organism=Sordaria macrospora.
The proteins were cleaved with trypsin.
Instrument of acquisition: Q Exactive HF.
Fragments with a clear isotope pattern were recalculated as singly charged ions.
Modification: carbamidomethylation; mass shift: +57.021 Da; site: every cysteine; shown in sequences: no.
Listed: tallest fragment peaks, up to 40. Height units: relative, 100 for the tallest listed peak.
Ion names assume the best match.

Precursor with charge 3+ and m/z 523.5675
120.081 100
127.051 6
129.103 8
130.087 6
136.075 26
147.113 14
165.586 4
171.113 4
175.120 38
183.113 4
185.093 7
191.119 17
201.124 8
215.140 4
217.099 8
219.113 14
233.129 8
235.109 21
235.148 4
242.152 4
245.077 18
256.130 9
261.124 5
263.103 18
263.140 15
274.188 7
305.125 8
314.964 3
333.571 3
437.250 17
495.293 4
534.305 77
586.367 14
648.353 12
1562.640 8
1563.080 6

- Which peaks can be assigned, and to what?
  175.120: y1 | 274.188: y2 | 437.250: y3 | 534.305: y4 | 648.353: y5 | 263.103: b2 | 235.109: a2 | 171.113: internal-IG | 233.129: internal-PY-CO | 245.077: internal-DE | 261.124: internal-PY | 263.140: internal-YV | 120.081: immonium F | 136.075: immonium Y

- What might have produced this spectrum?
  - FDIGDEDENPYVR (0.99)

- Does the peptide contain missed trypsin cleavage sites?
  Zero.

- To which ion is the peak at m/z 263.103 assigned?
  Ion b2 is the peak at m/z 263.103: the first 2 residues (FD), charge 1+.